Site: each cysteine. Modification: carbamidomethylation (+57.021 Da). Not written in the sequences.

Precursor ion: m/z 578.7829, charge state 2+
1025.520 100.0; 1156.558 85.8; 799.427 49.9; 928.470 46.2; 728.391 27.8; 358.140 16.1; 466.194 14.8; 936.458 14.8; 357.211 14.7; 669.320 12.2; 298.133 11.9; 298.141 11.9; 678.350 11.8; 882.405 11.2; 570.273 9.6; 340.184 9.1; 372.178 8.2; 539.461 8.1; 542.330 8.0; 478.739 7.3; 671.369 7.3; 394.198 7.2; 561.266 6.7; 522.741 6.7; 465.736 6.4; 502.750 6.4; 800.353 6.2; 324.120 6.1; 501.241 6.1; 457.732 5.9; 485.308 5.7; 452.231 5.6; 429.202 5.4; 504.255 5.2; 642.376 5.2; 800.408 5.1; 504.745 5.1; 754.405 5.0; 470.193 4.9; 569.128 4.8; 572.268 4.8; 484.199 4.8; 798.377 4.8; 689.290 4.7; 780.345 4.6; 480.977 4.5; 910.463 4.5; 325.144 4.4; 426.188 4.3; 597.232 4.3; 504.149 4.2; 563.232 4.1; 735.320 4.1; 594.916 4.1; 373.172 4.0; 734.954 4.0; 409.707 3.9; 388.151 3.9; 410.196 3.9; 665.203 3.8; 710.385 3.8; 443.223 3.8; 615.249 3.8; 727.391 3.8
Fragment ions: 357.211 y(3) +PQI, 485.308 y(4) +K, 542.330 y(5) +G, 671.369 y(6) +E, 728.391 y(7) +G, 799.427 y(8) +A, 928.470 y(9) +E, 1025.520 y(10) +P, 358.140 b(3) +MPE, 615.249 b(6) +AGE, 800.353 b(8) +GK, 340.184 y(3)-NH3, 710.385 y(7)-H2O, 910.463 y(9)-H2O, 504.255 y(10)-H2O++, 504.745 y(10)-NH3++, 597.232 b(6)-H2O, 570.273 p-NH3++, 1156.558 p, 298.141 int. PEA, 484.199 int. PEAGE
Call: MPEAGEGKPQI (near certain)
Mods: none
Calculated mass: 1155.5594 Da
Precursor mass error: -7.1 ppm
Cleavages seen: 8 of 10
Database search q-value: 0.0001
Taxon: Bos taurus
Observed mass: 1155.551 Da

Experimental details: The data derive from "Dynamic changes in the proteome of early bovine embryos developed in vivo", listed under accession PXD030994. Species sampled: Bos taurus. Embryo pools lysed, reduced, alkylated and Trypsin/LysC digested with PreOmics iST kit; one embryo-equivalent (~300 ng) on Aurora C18 nanoLC column, 120 min gradient, timsTOF Pro DDA-PASEF; spectral counting quantification. Recorded for this sample: strain: Holstein (donor dams); material: pooled embryos; setting: developed in vivo; time: blastocyst. Digested with trypsin. Acquisition instrument: timsTOF Pro.